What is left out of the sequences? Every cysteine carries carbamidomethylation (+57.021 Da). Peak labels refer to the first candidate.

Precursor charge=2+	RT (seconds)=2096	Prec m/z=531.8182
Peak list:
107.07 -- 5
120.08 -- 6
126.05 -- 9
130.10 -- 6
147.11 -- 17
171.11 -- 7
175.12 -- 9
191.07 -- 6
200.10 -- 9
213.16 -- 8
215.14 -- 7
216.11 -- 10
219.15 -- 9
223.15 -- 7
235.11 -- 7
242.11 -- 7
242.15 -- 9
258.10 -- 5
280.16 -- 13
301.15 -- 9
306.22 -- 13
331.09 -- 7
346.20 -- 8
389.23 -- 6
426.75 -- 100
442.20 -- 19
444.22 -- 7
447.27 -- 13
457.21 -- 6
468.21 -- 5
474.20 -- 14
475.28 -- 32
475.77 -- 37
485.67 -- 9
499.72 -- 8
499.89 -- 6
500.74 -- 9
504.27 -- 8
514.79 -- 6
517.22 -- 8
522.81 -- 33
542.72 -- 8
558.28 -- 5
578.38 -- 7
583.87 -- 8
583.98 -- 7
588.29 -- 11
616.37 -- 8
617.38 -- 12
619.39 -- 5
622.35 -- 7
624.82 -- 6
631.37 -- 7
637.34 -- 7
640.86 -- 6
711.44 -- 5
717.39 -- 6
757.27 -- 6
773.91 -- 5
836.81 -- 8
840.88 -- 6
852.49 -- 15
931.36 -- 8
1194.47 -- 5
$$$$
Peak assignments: 147.11 -> y1 +K | 616.37 -> y5 | 852.49 -> y7 +HV | 426.75 -> y7++ | 475.28 -> y8++ +P | 447.27 -> b4 | 522.81 -> p-H2O++ | 475.77 -> y8++ 13C
Ranking:
- LPHVDIQLK [probable]
Modified residues: none | Elemental formula: C49H83N13O13 | Calculated mass: 1061.6233 Da | Precursor error: -1.4 ppm | Intensity explained: 37% | Bonds covered: 4 of 8 | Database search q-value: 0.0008 | Source protein: Isocitrate dehydrogenase [NADP], mitochondrial (IDH2, P48735) | Protein positions: 72-80 | Taxon: Homo sapiens | Neutral mass: 1061.622 Da | Peptide ends: one end was not made by the enzyme

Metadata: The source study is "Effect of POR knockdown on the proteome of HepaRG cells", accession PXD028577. Material from Homo sapiens was analysed. The sample: strain: HepaRG; material: differentiated HepaRG cells. Proteins were proteolysed with trypsin. Mass spectrometer used: 6550 iFunnel Q-TOF LC/MS.